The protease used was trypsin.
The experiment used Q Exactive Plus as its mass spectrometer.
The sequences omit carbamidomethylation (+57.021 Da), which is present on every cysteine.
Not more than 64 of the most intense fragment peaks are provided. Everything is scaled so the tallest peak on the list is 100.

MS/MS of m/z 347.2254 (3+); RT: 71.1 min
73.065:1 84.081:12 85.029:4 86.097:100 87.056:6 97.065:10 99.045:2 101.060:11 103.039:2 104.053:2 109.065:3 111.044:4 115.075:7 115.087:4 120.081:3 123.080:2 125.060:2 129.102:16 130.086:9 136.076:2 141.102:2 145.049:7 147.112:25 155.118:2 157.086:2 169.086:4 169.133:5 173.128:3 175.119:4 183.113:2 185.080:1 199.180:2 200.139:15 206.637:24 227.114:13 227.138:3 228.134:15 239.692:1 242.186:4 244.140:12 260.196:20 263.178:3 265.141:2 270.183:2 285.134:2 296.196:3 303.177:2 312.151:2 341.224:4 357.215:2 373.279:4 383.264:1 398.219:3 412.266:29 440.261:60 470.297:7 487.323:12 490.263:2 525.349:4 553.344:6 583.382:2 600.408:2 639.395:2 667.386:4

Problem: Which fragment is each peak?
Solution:
y1+	147.112
y2+	260.196
y3+	373.279
y4+	487.323
y5+	600.408
b2+	244.140
b4+	440.261
b5+	553.344
b6+	667.386
y1-H2O+	129.102
y1-NH3+	130.086
y2-H2O+	242.186
y4-NH3+	470.297
y5-NH3+	583.382
b2-NH3+	227.114
a4+	412.266
a5+	525.349
a6+	639.395
precursor-H2O+++	341.224
int. IN-CO	200.139
int. IN	228.134
immonium K-NH3	84.081
immonium L/I	86.097
immonium N	87.056

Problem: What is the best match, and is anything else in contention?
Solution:
  SRPVINILK (0.99)